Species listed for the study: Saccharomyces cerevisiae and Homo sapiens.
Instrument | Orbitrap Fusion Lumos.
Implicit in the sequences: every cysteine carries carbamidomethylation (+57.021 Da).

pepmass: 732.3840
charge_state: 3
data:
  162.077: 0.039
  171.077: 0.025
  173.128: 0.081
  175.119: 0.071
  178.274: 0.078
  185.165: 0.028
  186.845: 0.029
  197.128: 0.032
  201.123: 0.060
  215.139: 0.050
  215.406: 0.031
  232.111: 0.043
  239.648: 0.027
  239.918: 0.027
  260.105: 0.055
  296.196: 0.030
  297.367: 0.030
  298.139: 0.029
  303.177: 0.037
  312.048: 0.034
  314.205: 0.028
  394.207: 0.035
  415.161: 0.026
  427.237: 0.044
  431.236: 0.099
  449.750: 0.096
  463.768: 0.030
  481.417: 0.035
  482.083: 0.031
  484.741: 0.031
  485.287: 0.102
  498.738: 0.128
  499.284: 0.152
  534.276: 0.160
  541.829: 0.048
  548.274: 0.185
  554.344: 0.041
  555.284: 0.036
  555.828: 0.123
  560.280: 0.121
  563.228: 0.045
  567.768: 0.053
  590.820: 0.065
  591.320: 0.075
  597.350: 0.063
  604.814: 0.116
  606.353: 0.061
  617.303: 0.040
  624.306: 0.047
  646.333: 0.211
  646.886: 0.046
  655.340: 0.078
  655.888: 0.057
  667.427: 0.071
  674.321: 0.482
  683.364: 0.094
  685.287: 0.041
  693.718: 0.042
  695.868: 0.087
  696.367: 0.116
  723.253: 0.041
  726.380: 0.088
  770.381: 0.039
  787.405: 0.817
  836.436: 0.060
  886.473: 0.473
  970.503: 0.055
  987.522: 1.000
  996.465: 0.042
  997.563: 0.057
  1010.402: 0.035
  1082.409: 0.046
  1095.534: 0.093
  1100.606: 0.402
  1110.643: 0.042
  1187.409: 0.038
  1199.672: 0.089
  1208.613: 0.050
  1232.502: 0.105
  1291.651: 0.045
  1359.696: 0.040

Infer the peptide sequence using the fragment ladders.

Neutral precursor mass: 2194.130 Da, from m/z 732.3840 at charge 3+.

y ions, from the C-terminus, starting at water plus a proton (19.018):
y1 175.119: +156.101 = R
y2 303.177: +128.058 = Q
y3 431.236: +128.059 = Q
y4 560.280: +129.044 = E
y5 674.321: +114.041 = N
y6 787.405: +113.084 = L/I
y7 886.473: +99.068 = V
y8 987.522: +101.049 = T
y9 1100.606: +113.084 = L/I
y10 1199.672: +99.066 = V
y11 1359.696: +160.024 = C(+57.02)
Spacing between the final y ion and MH+: 835.44 = a gap (residues unknown)

b series, N-terminal end first, starting from the mass of a proton (1.007):
b2 201.123: +200.116 = maybe L/I + S, or T + V; order not shown
b? 836.436: +635.313 = a gap (residues unknown)
b? 996.465: +160.029 = C(+57.02)
b? 1095.534: +99.069 = V
b? 1208.613: +113.079 = L/I

These steps get as far as [200.116 Da][635.313 Da]CVLTVLNEQQR, leaving the gaps open. Mass does not tell L from I, so L stands for either.

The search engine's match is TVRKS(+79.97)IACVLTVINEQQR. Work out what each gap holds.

TV accounts for the 200.116 gap (calc. 200.116).
RKS(+79.97)IA accounts for the 635.313 gap (calc. 635.316).
The whole peptide comes to 2194.129 Da, against 2194.130 measured.

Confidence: fairly high
Peak identities: 175.12 = y1 | 303.18 = y2 | 431.24 = y3 | 560.28 = y4 | 674.32 = y5 | 787.41 = y6 | 394.21 = y6++ | 886.47 = y7 | 987.52 = y8 | 1100.61 = y9 | 1199.67 = y10 | 1359.70 = y11 | 201.12 = b2 | 836.44 = b7 | 996.47 = b8 | 498.74 = b8++ | 1095.53 = b9 | 548.27 = b9++ | 1208.61 = b10 | 604.81 = b10++ | 655.34 = b11++ | 770.38 = y6-NH3 | 970.50 = y8-NH3 | 554.34 = b5-H3PO4 | 667.43 = b6-H3PO4 | 449.75 = b8-H3PO4++ | 997.56 = b9-H3PO4 | 499.28 = b9-H3PO4++ | 1110.64 = b10-H3PO4 | 555.83 = b10-H3PO4++ | 1291.65 = b11-H2O | 606.35 = b11-H3PO4++ | 646.33 = b11-H2O++ | 655.89 = b12-H3PO4++ | 695.87 = b12-H2O++ | 173.13 = a2 | 726.38 = precursor-H2O+++ | 197.13 = LT-H2O internal | 215.14 = LT internal | 232.11 = CV-CO internal | 260.11 = CV internal | 296.20 = VLT-H2O internal | 314.21 = VLT internal | 696.37 = b12-H2O++ isotope